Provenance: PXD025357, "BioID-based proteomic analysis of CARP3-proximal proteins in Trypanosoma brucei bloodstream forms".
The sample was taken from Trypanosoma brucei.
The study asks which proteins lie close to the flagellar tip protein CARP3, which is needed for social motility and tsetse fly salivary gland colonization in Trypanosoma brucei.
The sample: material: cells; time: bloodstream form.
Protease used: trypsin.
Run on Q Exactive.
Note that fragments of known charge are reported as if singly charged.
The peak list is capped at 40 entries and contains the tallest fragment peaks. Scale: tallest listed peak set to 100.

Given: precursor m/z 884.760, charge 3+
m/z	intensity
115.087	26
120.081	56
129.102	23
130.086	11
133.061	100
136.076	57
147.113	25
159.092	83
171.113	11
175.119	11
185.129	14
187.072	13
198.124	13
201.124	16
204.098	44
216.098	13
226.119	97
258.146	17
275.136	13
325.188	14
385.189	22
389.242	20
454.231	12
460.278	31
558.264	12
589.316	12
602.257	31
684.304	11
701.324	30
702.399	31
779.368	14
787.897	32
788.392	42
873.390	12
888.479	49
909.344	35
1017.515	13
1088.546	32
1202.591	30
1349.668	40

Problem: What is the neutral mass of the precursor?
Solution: Multiplying (m/z − 1.00728) by 3 gives a neutral mass of 2651.258 Da.

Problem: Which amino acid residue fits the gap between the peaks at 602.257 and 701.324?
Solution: The spacing of 99.067 matches valine (V), whose residue mass is 99.068.

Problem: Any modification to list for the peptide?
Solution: No reportable modification.

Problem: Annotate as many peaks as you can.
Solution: 147.11 (y(1) +K); 389.24 (y(3) +IE); 460.28 (y(4) +A); 589.32 (y(5) +E); 702.40 (y(6) +L); 888.48 (y(7) +W); 1017.52 (y(8) +E); 1088.55 (y(9) +A); 1202.59 (y(10) +N); 1349.67 (y(11) +F); 787.90 (y(13)^2 +PQ); 216.10 (b(2) +NT); 602.26 (b(5) +WEA); 701.32 (b(6) +V); 129.10 (y(1)-18); 130.09 (y(1)-17); 258.15 (y(2)-18); 779.37 (y(13)-17^2); 684.30 (b(6)-17); 171.11 (internal-AV); 185.13 (internal-AI); 198.12 (internal-PQ-28); 226.12 (internal-PQ); 325.19 (internal-VPQ); 558.26 (internal-PQFNA); 120.08 (immonium F); 136.08 (immonium Y); 159.09 (immonium W); 788.39 (y(13)^2 iso1)

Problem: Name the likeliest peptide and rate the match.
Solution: NTWEAVYDVPQFNAEWLEAIEK (almost certain)